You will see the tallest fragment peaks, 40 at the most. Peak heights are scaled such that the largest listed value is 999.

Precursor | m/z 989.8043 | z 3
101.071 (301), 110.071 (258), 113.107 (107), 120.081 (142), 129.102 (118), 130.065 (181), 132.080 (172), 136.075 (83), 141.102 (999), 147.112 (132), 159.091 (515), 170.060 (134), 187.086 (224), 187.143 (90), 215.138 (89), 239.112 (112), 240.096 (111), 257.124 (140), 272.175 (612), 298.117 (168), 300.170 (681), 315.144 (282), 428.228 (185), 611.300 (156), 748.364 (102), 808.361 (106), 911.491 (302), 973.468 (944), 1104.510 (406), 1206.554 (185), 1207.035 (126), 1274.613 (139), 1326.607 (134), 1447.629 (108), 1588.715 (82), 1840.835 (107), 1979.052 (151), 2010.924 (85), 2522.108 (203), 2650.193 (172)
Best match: IWQQGSWAGLHDWQAVMPQHYETAK
Probability correct: 90%
Chemical formula: C136H191N37O37S
Calculated monoisotopic mass: 2966.3922 Da
Explained intensity: 60%
Backbone bonds with an ion: 11 of 24
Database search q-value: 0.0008
Measured neutral mass: 2966.391 Da
Stretches of unproven order: I1-W2, G5-A8, G9-L10, H11-Q14, A15-V16, P18-Q19, Y21-A24
Labelled peaks: 101.071 imm. Q, 110.071 imm. H, 129.102 y1-H2O, 136.075 imm. Y, 147.112 y1, 159.091 imm. W, 257.124 int(QQ), 272.175 a2, 300.170 b2, 315.144 int(WQ), 428.228 b3, 611.300 y5, 748.364 y6, 973.468 y8, 1104.510 y9, 1206.554 y21++, 1274.613 y11, 1840.835 y15, 2010.924 y17, 2650.193 y23-H2O

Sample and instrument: The digestion used trypsin. Instrument of acquisition: Q Exactive. Peaks come from MaxQuant's processed lists, in which most multiply charged fragments are given as 1+.